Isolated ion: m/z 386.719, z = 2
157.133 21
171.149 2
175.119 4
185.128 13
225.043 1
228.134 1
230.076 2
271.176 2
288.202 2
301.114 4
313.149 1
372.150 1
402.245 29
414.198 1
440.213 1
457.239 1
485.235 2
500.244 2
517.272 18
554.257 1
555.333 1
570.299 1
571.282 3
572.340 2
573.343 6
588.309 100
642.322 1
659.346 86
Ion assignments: y1 +R = 175.119 | y2 +I = 288.202 | y3 +N = 402.245 | y4 +D = 517.272 | y5 +A = 588.309 | y6 +A = 659.346 | b2 +LA = 185.128 | b5 +ADN = 485.235 | y2-17 = 271.176 | y4-17 = 500.244 | y5-18 = 570.299 | y5-17 = 571.282 | y6-17 = 642.322 | a2 = 157.133 | a5 = 457.239 | int. NI = 228.134 | int. DN = 230.076 | int. ADN = 301.114 | int. AADN = 372.150 | int. ADNI = 414.198
Best match: LAADNIR, 99%
Modifications: none | Chemical formula: C32H57N11O11 | Bond coverage: 6 of 6 | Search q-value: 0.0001 | Species: Staphylococcus aureus | Neutral mass: 771.423 Da | Residues the ladder does not order: none

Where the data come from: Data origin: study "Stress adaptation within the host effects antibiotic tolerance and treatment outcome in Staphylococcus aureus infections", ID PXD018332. Species sampled: Staphylococcus aureus. Recorded for this sample: extract: insoluble protein fraction, trypsin digest. Proteolysis: trypsin. These spectra were measured on Q Exactive.